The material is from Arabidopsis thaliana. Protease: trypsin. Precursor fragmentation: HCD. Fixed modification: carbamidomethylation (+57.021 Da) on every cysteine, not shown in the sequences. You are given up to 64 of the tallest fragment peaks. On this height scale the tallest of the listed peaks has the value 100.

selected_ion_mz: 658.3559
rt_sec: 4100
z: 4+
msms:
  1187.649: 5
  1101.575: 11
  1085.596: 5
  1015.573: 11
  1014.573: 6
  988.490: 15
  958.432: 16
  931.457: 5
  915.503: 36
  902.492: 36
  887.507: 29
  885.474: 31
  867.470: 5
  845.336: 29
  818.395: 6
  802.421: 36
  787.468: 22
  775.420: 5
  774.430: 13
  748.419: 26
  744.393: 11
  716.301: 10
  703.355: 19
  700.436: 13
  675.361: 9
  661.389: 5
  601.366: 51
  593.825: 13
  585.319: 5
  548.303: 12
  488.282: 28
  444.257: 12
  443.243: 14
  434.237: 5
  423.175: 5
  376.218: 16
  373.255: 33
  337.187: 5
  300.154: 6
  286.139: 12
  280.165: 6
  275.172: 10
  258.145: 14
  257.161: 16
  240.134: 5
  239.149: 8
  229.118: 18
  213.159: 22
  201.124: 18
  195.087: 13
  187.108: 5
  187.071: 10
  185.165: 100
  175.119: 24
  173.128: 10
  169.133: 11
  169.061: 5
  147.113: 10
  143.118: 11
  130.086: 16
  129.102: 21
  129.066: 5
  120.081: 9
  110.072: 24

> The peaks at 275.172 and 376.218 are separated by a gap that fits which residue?
gap=101.046; residue=threonine (T); residue mass=101.048

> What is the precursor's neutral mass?
Multiplying (m/z − 1.00728) by 4 gives a neutral mass of 2629.394 Da.

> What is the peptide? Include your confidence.
VINDRFGIVEGLMTTVHSITATQK
Est. probability: 99%

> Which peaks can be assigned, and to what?
110.072 = immonium H | 120.081 = immonium F | 129.102 = y1-H2O | 130.086 = y1-NH3 | 147.113 = y1 | 169.061 = int(EG-H2O) | 173.128 = int(TV-CO) | 185.165 = a2 | 187.071 = int(EG) | 201.124 = int(TV) | 213.159 = b2 | 229.118 = int(VE) | 257.161 = y2-H2O | 258.145 = y2-NH3 | 275.172 = y2 | 286.139 = int(VEG) | 300.154 = int(EGL) | 376.218 = y3 | 434.237 = y8-H2O++ | 443.243 = y8++ | 548.303 = y5 | 593.825 = y11++ | 661.389 = y6 | 744.393 = y14++ | 748.419 = y7 | 774.430 = a7 | 802.421 = b7 | 867.470 = y8-H2O | 885.474 = y8 | 887.507 = a8 | 915.503 = b8 | 1014.573 = b9 | 1085.596 = y10

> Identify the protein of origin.
Glyceraldehyde-3-phosphate dehydrogenase GAPC2, cytosolic (GAPC2, Q9FX54), residues 167 to 190 (other genes whose proteins hold it: 6).

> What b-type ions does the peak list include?
b2, b7, b8 and b9.